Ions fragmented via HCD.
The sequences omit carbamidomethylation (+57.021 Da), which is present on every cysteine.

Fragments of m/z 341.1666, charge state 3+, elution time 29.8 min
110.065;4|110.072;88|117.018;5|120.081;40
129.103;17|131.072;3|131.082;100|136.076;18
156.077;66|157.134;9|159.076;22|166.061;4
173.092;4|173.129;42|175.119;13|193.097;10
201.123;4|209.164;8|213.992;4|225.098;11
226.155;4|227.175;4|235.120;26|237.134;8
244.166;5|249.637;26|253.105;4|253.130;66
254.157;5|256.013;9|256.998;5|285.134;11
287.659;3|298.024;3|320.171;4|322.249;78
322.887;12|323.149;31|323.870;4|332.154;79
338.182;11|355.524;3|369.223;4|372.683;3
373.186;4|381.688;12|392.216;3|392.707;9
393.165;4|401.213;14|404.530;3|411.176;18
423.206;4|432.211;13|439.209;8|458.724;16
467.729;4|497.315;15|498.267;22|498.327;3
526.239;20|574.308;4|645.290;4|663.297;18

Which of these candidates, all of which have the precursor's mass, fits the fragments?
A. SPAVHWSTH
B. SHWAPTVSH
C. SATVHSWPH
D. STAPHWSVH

Option: C; peptide: SATVHSWPH.

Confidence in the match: almost certain
Matched peaks:
- 110.072: H immonium
- 131.082: a(2)+
- 156.077: y(1)+
- 159.076: b(2)+
- 173.092: int(AT)
- 173.129: int(TV-CO)
- 201.123: int(TV)
- 225.098: int(HS)
- 235.120: y(2)-H2O+
- 237.134: int(VH)
- 253.130: y(2)+
- 320.171: int(TVH-H2O)
- 323.149: y(5)-H2O++
- 332.154: y(5)++
- 338.182: int(TVH)
- 372.683: y(6)-H2O++
- 381.688: y(6)++
- 393.165: int(HSW-H2O)
- 411.176: int(HSW)
- 423.206: y(7)-H2O++
- 432.211: y(7)++
- 439.209: y(3)+
- 458.724: y(8)-H2O++
- 467.729: y(8)++
- 526.239: y(4)+
- 645.290: y(5)-H2O+
- 663.297: y(5)+